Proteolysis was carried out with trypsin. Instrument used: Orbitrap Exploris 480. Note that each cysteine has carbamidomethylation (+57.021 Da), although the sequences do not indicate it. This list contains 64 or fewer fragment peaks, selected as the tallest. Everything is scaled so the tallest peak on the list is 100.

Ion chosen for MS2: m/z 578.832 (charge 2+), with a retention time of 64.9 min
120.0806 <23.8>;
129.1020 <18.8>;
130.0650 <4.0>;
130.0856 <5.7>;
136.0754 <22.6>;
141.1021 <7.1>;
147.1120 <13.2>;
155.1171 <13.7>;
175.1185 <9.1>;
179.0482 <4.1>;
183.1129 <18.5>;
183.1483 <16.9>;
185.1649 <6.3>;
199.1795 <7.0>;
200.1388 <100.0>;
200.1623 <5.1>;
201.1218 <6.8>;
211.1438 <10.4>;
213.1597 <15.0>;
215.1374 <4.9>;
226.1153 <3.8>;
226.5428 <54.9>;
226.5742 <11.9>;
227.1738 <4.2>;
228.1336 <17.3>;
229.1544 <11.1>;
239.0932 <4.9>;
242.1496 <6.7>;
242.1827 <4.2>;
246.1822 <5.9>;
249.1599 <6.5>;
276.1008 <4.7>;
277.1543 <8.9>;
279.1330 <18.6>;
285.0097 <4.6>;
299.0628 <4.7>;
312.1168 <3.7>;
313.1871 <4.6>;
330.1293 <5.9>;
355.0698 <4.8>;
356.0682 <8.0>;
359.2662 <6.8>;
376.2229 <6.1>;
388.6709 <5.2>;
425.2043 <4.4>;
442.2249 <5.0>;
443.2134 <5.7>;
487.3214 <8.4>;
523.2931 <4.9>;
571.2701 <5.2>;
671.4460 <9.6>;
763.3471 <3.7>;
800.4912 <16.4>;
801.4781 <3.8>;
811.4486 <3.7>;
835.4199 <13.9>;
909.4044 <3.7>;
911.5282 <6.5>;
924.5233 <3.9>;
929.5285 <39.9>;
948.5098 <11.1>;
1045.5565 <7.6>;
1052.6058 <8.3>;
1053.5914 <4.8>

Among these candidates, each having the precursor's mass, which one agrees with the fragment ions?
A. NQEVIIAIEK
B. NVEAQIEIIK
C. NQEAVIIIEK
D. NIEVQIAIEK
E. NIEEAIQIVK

(E)
In terms of matched b and y ions, the counts are 1 for A, 1 for B, 1 for C, 4 for D and 8 for E.

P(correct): 99%
Identified fragments: 147.11 [y1], 246.18 [y2], 359.27 [y3], 487.32 [y4], 671.45 [y6], 800.49 [y7], 929.53 [y8], 228.13 [b2], 129.10 [y1-H2O], 130.09 [y1-NH3], 229.15 [y2-NH3], 911.53 [y8-H2O], 200.14 [a2], 312.12 [EEA-H2O internal], 313.19 [AIQ internal], 330.13 [EEA internal], 443.21 [IEEA internal]